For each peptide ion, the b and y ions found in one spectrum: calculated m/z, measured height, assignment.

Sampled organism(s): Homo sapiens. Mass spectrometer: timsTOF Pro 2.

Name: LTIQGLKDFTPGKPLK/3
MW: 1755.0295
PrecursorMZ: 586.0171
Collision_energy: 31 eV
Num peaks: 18
357.250 21 y3
444.271 49 y8^2+
501.785 32 y9^2+
565.832 50 y10^2+
622.374 52 y11^2+
639.419 54 y6
650.885 74 y12^2+
714.914 11 y13^2+
740.466 35 y7
771.456 64 y14^2+
805.469 11 b15^2+
821.980 100 y15^2+
869.509 41 b8
887.535 32 y8
1002.562 44 y9
1016.578 24 b9
1117.625 45 b10
1130.657 47 y10

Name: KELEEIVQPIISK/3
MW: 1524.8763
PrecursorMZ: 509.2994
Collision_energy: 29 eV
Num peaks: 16
234.145 13 y2
315.161 15 b5^2+
347.229 44 y3
371.229 8 b3
460.313 5 y4
485.266 16 b8^2+
500.271 9 b4
557.366 100 y5
629.314 62 b5
685.424 30 y6
742.398 72 b6
784.493 19 y7
841.467 36 b7
897.577 13 y8
969.525 11 b8
1179.662 14 b10

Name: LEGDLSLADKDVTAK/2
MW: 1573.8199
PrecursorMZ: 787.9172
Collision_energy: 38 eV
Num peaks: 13
415.182 70 b4
528.266 53 b5
533.293 100 y5
615.298 46 b6
661.388 59 y6
728.383 39 b7
776.415 75 y7
847.452 43 y8
914.447 29 b9
960.536 51 y9
1157.568 40 b11
1160.652 30 y11
1357.685 60 b13

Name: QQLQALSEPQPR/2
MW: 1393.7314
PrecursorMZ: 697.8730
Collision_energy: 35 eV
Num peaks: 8
257.124 70 b2
497.283 91 y4
626.326 71 y5
713.358 62 y6
897.479 93 y8
898.463 84 b8
1123.574 100 b10
1138.621 43 y10

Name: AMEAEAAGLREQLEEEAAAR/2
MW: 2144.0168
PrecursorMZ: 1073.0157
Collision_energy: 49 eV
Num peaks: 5
517.273 75 y5
532.207 100 b5
646.315 20 y6
888.442 56 y8
1145.543 70 y10

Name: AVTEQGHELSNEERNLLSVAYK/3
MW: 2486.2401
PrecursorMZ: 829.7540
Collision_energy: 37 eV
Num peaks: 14
310.176 40 y2
567.314 54 y5
596.838 66 y10^2+
723.342 40 b7
761.897 64 y13^2+
793.482 24 y7
818.439 39 y14^2+
847.890 59 b15^2+
852.385 39 b8
951.489 70 y16^2+
980.000 60 y17^2+
1004.490 52 b18^2+
1089.543 100 b20^2+
1159.075 48 y20^2+

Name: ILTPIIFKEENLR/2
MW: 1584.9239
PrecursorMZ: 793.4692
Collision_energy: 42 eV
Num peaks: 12
227.175 38 b2
288.203 74 y2
425.276 55 b4
531.289 32 y4
538.360 46 b5
660.331 34 y5
788.426 56 y6
935.495 100 y7
1048.579 44 y8
1161.663 52 y9
1258.715 47 y10
1359.763 41 y11

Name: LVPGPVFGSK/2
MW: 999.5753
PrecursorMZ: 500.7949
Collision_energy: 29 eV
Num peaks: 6
291.166 29 y3
438.235 19 y4
537.303 20 y5
634.356 22 y6
691.377 22 y7
788.430 100 y8

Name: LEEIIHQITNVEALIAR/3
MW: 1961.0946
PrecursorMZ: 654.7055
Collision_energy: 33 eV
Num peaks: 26
243.134 71 b2
246.156 35 y2
359.240 22 y3
472.324 23 y4
485.261 39 b4
539.301 74 b9^2+
543.361 100 y5
596.322 57 b10^2+
672.404 58 y6
682.886 33 y12^2+
710.378 50 b12^2+
745.896 79 b13^2+
771.472 21 y7
795.970 53 y14^2+
860.491 78 y15^2+
863.462 37 b7
885.515 49 y8
925.013 90 y16^2+
976.546 11 b8
986.563 50 y9
1077.594 21 b9
1099.647 49 y10
1191.637 38 b10
1227.706 55 y11
1290.705 52 b11
1490.785 40 b13

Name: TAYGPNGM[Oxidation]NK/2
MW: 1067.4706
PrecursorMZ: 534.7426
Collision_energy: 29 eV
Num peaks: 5
579.255 31 y5
661.294 45 b7
676.308 49 y6
733.330 100 y7
896.393 46 y8

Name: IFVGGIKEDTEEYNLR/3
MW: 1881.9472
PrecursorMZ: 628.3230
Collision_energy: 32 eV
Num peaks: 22
261.160 35 b2
288.203 30 y2
360.228 44 b3
402.246 18 y3
462.725 7 y7^2+
474.271 19 b5
565.309 23 y4
648.807 25 y10^2+
659.830 28 b12^2+
694.352 18 y5
705.349 31 y11^2+
733.860 32 y12^2+
762.370 60 y13^2+
811.905 100 y14^2+
823.394 21 y6
885.439 43 y15^2+
924.442 21 y7
959.520 25 b9
1039.469 30 y8
1168.512 18 y9
1296.607 12 y10
1466.712 15 y12

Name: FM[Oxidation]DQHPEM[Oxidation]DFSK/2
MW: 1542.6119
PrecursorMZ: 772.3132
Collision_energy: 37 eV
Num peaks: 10
381.213 41 y3
410.138 42 b3
496.240 34 y4
538.197 39 b4
643.276 30 y5
675.255 43 b5
772.308 100 b6
772.318 98 y6
869.371 40 y7
1249.515 12 y10